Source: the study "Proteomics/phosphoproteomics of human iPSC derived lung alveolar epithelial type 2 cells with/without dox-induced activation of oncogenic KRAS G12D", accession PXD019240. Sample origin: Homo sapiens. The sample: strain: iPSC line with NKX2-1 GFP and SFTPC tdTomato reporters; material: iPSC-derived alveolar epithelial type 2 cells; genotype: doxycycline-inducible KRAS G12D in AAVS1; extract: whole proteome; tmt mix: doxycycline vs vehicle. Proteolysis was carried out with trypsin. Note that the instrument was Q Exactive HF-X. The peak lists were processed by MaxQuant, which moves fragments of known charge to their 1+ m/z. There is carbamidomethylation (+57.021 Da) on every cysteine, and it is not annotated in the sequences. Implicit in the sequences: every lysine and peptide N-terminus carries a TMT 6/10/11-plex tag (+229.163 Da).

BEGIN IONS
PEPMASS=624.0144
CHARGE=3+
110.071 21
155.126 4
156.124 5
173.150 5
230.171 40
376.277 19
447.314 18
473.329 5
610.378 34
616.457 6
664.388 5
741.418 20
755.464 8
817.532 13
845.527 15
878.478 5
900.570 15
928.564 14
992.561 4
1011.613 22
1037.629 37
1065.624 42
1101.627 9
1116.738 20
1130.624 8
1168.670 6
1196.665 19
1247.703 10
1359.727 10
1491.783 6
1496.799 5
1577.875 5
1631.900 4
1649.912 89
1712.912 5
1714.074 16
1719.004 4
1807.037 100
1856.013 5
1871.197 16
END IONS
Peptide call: GKGGSM[Oxidation]HMYAK (confidence 0.99)
Mods: oxidation on M6
Formula: C73[13C]12H139N18[15N]3O21S2
Error: +0.2 ppm
Bonds covered: 6 of 10
Protein match: Pyruvate dehydrogenase E1 component subunit alpha, somatic form, mitochondrial (PDHA1, P08559)
Taxon: Homo sapiens
Measured neutral mass: 1869.021 Da
Peak labels: 376.277 = y1 +K; 447.314 = y2 +A; 610.378 = y3 +Y; 741.418 = y4 +M; 878.478 = y5 +H; 845.527 = b5; 992.561 = b6 +M[Oxidation]; 928.564 = b6-CH4SO; 1065.624 = b7-CH4SO; 1196.665 = b8-CH4SO; 1359.727 = b9-CH4SO; 616.457 = a2; 817.532 = a5; 110.071 = immonium H; 230.171 = whole tag